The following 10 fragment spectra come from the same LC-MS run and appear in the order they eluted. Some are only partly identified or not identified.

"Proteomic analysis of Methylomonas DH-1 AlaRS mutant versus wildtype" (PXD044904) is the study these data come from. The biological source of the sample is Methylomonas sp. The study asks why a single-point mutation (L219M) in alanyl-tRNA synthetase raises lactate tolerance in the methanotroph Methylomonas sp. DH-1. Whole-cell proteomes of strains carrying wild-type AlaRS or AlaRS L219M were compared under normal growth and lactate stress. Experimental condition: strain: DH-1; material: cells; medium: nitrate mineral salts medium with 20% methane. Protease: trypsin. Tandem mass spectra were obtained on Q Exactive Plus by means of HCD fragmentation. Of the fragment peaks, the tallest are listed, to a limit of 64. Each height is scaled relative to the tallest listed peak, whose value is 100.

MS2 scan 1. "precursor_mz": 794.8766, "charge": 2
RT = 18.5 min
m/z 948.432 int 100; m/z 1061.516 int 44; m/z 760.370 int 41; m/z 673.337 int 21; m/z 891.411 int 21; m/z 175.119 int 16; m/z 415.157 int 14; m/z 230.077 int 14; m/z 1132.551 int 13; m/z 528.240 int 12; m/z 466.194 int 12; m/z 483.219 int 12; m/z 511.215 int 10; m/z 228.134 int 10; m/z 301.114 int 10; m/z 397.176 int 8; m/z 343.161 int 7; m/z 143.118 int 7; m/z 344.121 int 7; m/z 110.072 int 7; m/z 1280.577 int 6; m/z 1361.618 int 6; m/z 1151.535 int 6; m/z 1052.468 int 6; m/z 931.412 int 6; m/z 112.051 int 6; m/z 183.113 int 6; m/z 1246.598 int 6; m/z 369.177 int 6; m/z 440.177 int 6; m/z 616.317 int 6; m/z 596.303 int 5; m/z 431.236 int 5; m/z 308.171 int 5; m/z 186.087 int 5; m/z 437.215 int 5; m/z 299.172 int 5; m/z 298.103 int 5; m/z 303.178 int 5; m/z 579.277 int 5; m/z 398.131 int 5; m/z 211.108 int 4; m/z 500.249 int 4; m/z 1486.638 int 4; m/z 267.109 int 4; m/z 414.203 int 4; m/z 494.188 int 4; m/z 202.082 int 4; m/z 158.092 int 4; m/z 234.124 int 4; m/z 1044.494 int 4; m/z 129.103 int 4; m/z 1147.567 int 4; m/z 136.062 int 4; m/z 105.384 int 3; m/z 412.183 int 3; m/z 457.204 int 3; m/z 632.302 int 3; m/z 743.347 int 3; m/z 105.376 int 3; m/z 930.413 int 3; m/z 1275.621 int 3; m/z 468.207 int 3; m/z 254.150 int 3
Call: LNDNALGMSGGQQQR
Posterior probability: 0.99
Fragment ions: 158.092 (y1-NH3) | 175.119 (y1) | 186.087 (internal NA) | 202.082 (internal SGG) | 211.108 (b2-NH3) | 228.134 (b2) | 230.077 (internal ND) | 299.172 (internal NAL) | 301.114 (internal DNA) | 303.178 (y2) | 343.161 (b3) | 344.121 (internal NDN) | 415.157 (internal NDNA) | 431.236 (y3) | 440.177 (b4-NH3) | 457.204 (b4) | 500.249 (a5) | 511.215 (b5-NH3) | 528.240 (b5) | 616.317 (y5) | 673.337 (y6) | 743.347 (y7-NH3) | 760.370 (y7) | 891.411 (y8) | 930.413 (y9-H2O) | 931.412 (y9-NH3) | 948.432 (y9) | 1044.494 (y10-NH3) | 1061.516 (y10) | 1132.551 (y11) | 1246.598 (y12) | 1361.618 (y13)

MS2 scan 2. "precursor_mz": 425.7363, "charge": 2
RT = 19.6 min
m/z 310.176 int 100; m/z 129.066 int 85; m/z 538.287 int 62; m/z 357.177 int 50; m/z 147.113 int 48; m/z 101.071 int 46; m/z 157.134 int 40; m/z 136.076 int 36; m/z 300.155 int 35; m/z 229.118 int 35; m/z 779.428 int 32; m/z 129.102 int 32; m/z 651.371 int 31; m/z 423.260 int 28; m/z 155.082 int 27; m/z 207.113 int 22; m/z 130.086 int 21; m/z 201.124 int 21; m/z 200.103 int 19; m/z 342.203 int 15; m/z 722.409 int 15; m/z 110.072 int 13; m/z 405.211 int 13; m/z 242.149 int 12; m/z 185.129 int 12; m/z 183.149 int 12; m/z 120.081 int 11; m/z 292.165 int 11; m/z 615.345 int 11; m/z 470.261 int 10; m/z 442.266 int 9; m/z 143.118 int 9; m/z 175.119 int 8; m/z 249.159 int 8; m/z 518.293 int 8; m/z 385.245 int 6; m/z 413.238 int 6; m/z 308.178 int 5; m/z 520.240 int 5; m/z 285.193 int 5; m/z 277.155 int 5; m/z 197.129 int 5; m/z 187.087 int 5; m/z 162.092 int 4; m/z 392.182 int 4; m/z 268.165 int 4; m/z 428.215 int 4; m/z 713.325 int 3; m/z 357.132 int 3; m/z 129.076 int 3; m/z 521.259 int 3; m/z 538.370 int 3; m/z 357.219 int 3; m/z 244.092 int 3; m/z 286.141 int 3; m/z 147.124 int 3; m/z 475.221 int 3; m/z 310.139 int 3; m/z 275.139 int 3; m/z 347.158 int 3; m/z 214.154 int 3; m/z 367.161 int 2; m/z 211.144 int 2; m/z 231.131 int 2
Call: AGAIDIYK
Posterior probability: 0.99
Fragment ions: 101.071 (a2) | 129.066 (b2) | 129.102 (y1-H2O) | 130.086 (y1-NH3) | 136.076 (Y immonium) | 147.113 (y1) | 157.134 (internal AI-CO) | 185.129 (internal AI) | 200.103 (b3) | 201.124 (internal ID-CO) | 229.118 (internal ID) | 242.149 (internal GAI) | 249.159 (internal IY-CO) | 277.155 (internal IY) | 292.165 (y2-H2O) | 300.155 (internal AID) | 310.176 (y2) | 342.203 (internal IDI) | 357.177 (internal GAID) | 392.182 (internal DIY) | 413.238 (internal AIDI) | 423.260 (y3) | 428.215 (b5) | 521.259 (y4-NH3) | 538.287 (y4) | 651.371 (y5) | 722.409 (y6) | 779.428 (y7)

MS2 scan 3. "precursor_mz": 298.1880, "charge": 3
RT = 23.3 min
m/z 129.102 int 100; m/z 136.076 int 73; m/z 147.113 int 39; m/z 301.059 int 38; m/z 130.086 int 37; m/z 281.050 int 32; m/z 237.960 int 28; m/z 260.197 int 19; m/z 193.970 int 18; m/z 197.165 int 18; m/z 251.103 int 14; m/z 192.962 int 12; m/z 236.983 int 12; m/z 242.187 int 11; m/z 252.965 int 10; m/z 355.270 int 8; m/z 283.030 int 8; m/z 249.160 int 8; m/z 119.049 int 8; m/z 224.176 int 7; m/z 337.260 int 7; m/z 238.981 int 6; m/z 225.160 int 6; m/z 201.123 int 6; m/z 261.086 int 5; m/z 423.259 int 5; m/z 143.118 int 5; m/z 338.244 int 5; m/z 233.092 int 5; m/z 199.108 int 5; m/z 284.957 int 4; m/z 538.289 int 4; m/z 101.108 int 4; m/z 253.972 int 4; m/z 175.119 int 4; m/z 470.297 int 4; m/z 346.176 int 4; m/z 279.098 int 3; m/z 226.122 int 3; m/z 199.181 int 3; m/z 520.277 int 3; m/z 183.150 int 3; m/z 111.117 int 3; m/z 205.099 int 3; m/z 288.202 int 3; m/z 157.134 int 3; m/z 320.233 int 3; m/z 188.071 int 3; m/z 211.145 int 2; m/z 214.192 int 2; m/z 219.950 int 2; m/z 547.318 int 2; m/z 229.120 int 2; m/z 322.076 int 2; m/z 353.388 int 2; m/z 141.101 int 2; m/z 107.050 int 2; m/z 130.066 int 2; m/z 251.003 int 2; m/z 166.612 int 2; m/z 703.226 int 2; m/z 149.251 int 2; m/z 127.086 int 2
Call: KLLDYLK
Posterior probability: 0.80
Alternative assignments: LKIDYLK (0.20)
More than one peptide fits the precursor and some of the fragments.
Fragment ions for the leading candidate: 101.108 (a1) | 129.102 (y1-H2O) | 130.086 (y1-NH3) | 136.076 (Y immonium) | 147.113 (y1) | 214.192 (a2) | 224.176 (b2-H2O) | 225.160 (b2-NH3) | 242.187 (b2) | 260.197 (y2) | 337.260 (b3-H2O) | 338.244 (b3-NH3) | 355.270 (b3) | 423.259 (y3) | 470.297 (b4) | 520.277 (y4-H2O) | 538.289 (y4)

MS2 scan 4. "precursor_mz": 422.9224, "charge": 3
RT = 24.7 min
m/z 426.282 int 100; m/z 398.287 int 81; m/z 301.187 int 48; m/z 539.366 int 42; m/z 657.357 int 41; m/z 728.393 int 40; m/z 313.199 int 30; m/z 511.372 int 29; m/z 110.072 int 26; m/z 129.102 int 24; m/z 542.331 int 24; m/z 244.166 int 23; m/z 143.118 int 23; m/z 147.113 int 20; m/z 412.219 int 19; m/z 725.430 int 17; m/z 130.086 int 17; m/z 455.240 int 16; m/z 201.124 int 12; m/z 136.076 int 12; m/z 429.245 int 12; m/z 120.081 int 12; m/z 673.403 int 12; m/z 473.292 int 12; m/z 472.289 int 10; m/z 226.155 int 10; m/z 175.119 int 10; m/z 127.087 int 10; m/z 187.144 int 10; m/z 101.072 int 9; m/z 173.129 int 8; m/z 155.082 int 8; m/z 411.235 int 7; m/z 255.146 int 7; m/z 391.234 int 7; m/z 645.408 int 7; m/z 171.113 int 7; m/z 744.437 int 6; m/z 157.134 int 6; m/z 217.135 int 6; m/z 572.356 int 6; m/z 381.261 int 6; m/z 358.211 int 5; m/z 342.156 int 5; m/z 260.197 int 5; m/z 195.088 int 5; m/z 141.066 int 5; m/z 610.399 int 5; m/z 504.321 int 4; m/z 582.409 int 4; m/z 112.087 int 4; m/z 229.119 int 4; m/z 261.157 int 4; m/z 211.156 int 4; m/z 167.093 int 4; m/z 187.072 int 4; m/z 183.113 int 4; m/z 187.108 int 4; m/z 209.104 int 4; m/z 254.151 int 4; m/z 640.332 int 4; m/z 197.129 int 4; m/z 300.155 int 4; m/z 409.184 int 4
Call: RVGILADLQGPK
Posterior probability: 0.99
Fragment ions: 101.072 (Q immonium) | 112.087 (R-NH3 immonium) | 127.087 (internal GP-CO) | 129.102 (y1-H2O) | 130.086 (y1-NH3) | 143.118 (internal GI-CO) | 147.113 (y1) | 155.082 (internal GP) | 171.113 (internal GI) | 187.072 (internal AD) | 201.124 (internal DL-CO) | 226.155 (y2-H2O) | 229.119 (internal DL) | 244.166 (y2) | 300.155 (internal LAD) | 301.187 (y3) | 313.199 (b3) | 398.287 (a4) | 411.235 (y4-H2O) | 412.219 (y4-NH3) | 426.282 (b4) | 429.245 (y4) | 511.372 (a5) | 539.366 (b5) | 542.331 (y5) | 582.409 (a6) | 610.399 (b6) | 640.332 (y6-NH3) | 657.357 (y6) | 725.430 (b7) | 728.393 (y7)
Likely also present: HGFLPFK (2+, m/z 423.24): 195.088 (b2) | 342.156 (b3) | 391.234 (y3) | 455.240 (b4) | 504.321 (y4)

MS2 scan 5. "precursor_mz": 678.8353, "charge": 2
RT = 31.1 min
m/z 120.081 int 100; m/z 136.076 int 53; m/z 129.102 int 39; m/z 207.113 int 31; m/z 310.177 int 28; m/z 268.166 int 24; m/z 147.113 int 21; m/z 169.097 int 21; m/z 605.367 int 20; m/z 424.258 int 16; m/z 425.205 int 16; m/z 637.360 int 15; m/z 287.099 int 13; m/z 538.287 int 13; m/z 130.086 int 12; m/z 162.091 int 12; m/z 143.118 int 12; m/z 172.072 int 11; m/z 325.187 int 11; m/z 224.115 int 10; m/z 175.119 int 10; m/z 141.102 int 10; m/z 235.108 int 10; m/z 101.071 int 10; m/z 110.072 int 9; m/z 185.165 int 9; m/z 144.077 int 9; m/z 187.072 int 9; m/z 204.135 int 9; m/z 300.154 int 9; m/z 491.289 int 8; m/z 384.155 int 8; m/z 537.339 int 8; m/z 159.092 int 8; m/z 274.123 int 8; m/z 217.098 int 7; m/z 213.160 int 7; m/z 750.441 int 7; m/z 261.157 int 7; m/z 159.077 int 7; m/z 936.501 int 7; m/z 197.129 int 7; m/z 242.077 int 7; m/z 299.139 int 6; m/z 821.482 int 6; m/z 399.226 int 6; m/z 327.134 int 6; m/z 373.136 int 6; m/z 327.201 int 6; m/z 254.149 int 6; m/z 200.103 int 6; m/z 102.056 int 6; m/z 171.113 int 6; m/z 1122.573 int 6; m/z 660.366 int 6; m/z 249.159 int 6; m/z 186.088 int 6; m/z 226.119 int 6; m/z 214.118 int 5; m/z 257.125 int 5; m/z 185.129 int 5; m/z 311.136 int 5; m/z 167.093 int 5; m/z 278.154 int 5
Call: FSGEDAIVIDYK
Posterior probability: 0.99
Fragment ions: 102.056 (E immonium) | 120.081 (F immonium) | 129.102 (y1-H2O) | 130.086 (y1-NH3) | 136.076 (Y immonium) | 147.113 (y1) | 159.077 (internal GE-CO) | 185.129 (internal AI) | 185.165 (internal IV-CO) | 187.072 (internal GE) | 207.113 (a2) | 213.160 (internal IV) | 217.098 (b2-H2O) | 235.108 (b2) | 274.123 (b3-H2O) | 300.154 (internal DAI) | 310.177 (y2) | 373.136 (internal GEDA) | 399.226 (internal DAIV) | 425.205 (y3) | 538.287 (y4) | 637.360 (y5) | 750.441 (y6) | 821.482 (y7) | 936.501 (y8) | 1122.573 (y10)

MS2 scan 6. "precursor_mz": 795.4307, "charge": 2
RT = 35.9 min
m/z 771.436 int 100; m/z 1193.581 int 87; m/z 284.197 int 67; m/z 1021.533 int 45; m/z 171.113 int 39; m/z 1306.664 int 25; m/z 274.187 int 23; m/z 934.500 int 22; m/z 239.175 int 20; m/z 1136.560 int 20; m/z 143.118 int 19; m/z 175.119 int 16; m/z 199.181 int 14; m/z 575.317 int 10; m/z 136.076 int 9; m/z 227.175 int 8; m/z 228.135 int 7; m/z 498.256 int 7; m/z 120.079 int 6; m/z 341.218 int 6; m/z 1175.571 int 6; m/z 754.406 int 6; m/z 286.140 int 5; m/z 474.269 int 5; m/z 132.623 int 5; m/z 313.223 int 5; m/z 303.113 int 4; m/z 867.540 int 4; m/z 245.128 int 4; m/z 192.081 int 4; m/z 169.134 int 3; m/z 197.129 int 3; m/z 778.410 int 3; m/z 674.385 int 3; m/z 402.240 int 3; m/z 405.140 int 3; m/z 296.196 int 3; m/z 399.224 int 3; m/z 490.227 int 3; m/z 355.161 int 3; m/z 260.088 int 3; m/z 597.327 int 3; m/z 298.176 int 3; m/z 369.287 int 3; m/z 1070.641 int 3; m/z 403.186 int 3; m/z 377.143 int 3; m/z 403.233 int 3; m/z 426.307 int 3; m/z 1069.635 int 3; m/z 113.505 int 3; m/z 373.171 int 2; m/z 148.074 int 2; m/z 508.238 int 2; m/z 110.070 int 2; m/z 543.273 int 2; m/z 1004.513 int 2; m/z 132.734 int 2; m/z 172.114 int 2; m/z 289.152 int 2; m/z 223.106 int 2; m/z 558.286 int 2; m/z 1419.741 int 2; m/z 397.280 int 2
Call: GLLLGDSYPVTAEVR
Posterior probability: 0.99
Fragment ions: 136.076 (Y immonium) | 143.118 (a2) | 169.134 (internal PV-CO) | 171.113 (b2) | 172.114 (b2 13C) | 175.119 (y1) | 197.129 (internal PV) | 199.181 (internal LL-CO) | 227.175 (internal LL) | 260.088 (internal GDS) | 274.187 (y2) | 284.197 (b3) | 286.140 (internal LGD) | 298.176 (internal PVT) | 369.287 (a4) | 373.171 (internal LGDS) | 397.280 (b4) | 399.224 (internal LLGD) | 403.233 (y3) | 474.269 (y4) | 498.256 (internal PVTAE) | 558.286 (y5-NH3) | 575.317 (y5) | 597.327 (internal PVTAEV) | 674.385 (y6) | 754.406 (y7-NH3) | 771.436 (y7) | 934.500 (y8) | 1004.513 (y9-NH3) | 1021.533 (y9) | 1136.560 (y10) | 1175.571 (y11-H2O) | 1193.581 (y11) | 1306.664 (y12) | 1419.741 (y13)

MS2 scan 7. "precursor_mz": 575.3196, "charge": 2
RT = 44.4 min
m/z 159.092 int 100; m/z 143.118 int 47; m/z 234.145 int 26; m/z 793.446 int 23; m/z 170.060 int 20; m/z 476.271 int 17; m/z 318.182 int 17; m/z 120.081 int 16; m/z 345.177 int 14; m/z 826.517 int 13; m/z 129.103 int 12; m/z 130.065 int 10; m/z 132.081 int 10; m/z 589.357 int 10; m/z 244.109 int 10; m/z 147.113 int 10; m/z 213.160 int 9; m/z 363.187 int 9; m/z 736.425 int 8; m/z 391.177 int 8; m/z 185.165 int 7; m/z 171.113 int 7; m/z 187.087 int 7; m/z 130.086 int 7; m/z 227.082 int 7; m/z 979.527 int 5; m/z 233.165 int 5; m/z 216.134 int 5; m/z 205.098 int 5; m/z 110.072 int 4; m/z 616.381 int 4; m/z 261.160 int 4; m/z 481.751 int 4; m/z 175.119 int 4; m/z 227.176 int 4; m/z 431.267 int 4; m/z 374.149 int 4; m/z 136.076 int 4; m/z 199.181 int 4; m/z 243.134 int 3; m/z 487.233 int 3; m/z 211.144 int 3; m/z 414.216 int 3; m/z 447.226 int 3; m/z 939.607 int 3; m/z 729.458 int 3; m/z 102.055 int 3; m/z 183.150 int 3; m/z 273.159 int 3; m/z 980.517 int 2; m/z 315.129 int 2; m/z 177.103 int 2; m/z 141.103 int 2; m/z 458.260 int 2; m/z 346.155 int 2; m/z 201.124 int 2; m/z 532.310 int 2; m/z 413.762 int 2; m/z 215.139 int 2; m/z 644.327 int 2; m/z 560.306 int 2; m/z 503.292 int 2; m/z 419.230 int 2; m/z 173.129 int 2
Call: GLWGFILESK
Posterior probability: 0.99
Fragment ions: 102.055 (E immonium) | 120.081 (F immonium) | 129.103 (y1-H2O) | 130.086 (y1-NH3) | 143.118 (a2) | 147.113 (y1) | 159.092 (W immonium) | 171.113 (b2) | 177.103 (internal GF-CO) | 199.181 (internal IL-CO) | 205.098 (internal GF) | 215.139 (internal LE-CO) | 216.134 (y2-H2O) | 227.176 (internal IL) | 233.165 (internal FI-CO) | 234.145 (y2) | 243.134 (internal LE) | 244.109 (internal WG) | 261.160 (internal FI) | 318.182 (internal GFI) | 345.177 (y3-H2O) | 363.187 (y3) | 391.177 (internal WGF) | 414.216 (b4) | 431.267 (internal GFIL) | 458.260 (y4-H2O) | 476.271 (y4) | 481.751 (y8-NH3²⁺) | 589.357 (y5) | 736.425 (y6) | 793.446 (y7) | 979.527 (y8)

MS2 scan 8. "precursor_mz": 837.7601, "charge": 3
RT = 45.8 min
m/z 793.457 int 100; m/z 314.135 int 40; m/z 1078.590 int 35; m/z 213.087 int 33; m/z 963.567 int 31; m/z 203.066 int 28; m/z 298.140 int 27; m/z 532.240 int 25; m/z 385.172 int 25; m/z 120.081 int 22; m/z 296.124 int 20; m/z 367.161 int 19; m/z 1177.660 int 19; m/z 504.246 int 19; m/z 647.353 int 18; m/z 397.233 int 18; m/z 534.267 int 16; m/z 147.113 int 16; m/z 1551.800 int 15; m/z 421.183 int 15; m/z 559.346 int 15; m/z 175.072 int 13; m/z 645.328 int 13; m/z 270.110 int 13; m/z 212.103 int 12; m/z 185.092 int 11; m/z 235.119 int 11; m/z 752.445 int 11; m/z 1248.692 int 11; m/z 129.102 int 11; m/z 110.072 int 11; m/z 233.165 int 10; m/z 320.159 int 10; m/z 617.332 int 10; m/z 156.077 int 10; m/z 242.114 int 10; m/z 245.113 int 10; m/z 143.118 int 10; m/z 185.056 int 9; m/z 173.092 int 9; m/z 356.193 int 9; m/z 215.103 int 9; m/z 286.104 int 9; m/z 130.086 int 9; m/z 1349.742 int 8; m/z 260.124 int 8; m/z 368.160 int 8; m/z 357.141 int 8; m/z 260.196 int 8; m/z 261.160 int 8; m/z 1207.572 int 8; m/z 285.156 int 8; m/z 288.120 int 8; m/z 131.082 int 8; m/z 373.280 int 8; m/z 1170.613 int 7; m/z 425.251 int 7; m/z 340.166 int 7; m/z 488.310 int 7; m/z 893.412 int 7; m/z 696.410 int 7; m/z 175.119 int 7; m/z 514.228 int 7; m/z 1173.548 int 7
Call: DSLPDTAFLSDTAVDGLPHADLLK
Posterior probability: 0.99
Fragment ions: 110.072 (H immonium) | 120.081 (F immonium) | 129.102 (y1-H2O) | 130.086 (y1-NH3) | 147.113 (y1) | 173.092 (internal TA) | 175.072 (a2) | 185.056 (b2-H2O) | 185.092 (internal PD-CO) | 203.066 (b2) | 213.087 (internal PD) | 215.103 (internal VD) | 233.165 (internal FL-CO) | 235.119 (internal PH) | 260.196 (y2) | 261.160 (internal FL) | 270.110 (internal DTA-H2O) | 288.120 (internal DTA) | 296.124 (internal PDT-H2O) | 298.140 (b3-H2O) | 314.135 (internal PDT) | 320.159 (internal TAF) | 373.280 (y3) | 385.172 (internal PDTA) | 397.233 (y7²⁺) | 421.183 (internal PHAD) | 488.310 (y4) | 532.240 (internal PDTAF) | 534.267 (internal PHADL) | 559.346 (y5) | 645.328 (internal PDTAFL) | 647.353 (internal PHADLL) | 696.410 (y6) | 793.457 (y7) | 963.567 (y9) | 1078.590 (y10) | 1177.660 (y11) | 1248.692 (y12) | 1349.742 (y13) | 1551.800 (y15)

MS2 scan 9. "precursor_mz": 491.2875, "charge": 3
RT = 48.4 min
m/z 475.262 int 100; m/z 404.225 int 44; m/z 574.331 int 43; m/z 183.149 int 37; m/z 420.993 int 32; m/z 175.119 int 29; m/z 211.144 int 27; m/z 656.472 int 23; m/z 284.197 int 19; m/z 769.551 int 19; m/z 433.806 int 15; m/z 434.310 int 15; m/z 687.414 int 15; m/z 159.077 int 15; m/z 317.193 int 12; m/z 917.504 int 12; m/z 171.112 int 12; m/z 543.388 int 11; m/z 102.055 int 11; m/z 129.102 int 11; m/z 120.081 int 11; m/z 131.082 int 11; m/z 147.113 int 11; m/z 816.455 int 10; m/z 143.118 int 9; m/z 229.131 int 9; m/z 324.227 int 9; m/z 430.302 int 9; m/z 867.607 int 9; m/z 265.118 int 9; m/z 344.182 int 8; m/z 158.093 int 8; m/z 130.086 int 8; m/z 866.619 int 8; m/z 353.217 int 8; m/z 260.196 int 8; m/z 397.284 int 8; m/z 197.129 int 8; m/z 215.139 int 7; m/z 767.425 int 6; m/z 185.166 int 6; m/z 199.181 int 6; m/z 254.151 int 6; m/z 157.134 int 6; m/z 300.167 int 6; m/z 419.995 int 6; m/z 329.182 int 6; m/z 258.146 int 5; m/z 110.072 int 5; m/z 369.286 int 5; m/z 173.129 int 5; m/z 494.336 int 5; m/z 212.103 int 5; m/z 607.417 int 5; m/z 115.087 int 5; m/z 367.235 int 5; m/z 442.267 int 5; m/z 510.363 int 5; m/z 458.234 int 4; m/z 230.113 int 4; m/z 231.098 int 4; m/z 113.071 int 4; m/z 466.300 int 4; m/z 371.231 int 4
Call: ASLGLLTELVASAAR
Posterior probability: 0.99
Fragment ions: 102.055 (E immonium) | 131.082 (a2) | 143.118 (internal LG-CO) | 158.093 (y1-NH3) | 159.077 (b2) | 171.112 (internal LG) | 175.119 (y1) | 197.129 (internal LT-H2O) | 212.103 (internal ASA-H2O) | 215.139 (internal LT) | 229.131 (y2-NH3) | 230.113 (internal ASA) | 231.098 (internal TE) | 254.151 (b3-H2O) | 258.146 (internal SLG) | 284.197 (internal LGL) | 300.167 (y3-NH3) | 317.193 (y3) | 329.182 (b4) | 344.182 (internal LTE) | 371.231 (internal SLGL) | 397.284 (internal LGLL) | 404.225 (y4) | 442.267 (b5) | 458.234 (y5-NH3) | 475.262 (y5) | 574.331 (y6) | 687.414 (y7) | 767.425 (b8-H2O) | 816.455 (y8) | 917.504 (y9)

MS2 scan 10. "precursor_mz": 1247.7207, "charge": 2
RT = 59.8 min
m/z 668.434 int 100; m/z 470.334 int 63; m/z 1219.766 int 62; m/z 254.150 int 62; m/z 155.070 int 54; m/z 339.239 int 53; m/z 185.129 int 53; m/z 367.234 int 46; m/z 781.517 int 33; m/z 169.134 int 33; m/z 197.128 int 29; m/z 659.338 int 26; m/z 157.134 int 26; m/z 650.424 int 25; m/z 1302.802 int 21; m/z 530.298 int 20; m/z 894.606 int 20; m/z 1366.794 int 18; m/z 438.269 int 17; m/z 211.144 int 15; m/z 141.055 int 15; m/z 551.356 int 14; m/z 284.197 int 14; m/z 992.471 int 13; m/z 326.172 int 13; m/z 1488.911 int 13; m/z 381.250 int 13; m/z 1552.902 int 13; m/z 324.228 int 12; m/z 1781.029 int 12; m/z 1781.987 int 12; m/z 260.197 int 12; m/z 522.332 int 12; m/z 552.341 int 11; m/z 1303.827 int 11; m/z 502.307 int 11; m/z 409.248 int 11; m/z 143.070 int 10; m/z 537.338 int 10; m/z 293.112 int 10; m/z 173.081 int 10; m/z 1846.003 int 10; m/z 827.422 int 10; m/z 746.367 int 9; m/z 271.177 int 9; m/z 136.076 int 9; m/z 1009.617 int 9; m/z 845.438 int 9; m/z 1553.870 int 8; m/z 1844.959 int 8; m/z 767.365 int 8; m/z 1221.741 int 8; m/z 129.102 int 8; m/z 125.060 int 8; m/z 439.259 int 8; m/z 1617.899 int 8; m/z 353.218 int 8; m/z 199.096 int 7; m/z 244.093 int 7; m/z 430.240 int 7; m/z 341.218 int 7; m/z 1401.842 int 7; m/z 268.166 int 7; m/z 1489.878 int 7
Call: AIVPVGVYETVM(ox)PLDILPTPLLK
Posterior probability: 0.99
Fragment ions: 129.102 (y1-H2O) | 136.076 (Y immonium) | 157.134 (a2) | 185.129 (b2) | 254.150 (internal PVG) | 260.197 (y2) | 284.197 (b3) | 324.228 (internal ILP) | 326.172 (internal PLD) | 353.218 (internal VPVG) | 381.250 (b4) | 439.259 (internal PLDI) | 470.334 (y4) | 522.332 (internal PTPLL) | 537.338 (b6) | 552.341 (internal PLDIL) | 650.424 (y6-H2O) | 668.434 (y6) | 781.517 (y7) | 894.606 (y8) | 1219.766 (y11) | 1302.802 (y12-CH4SO) | 1366.794 (y12)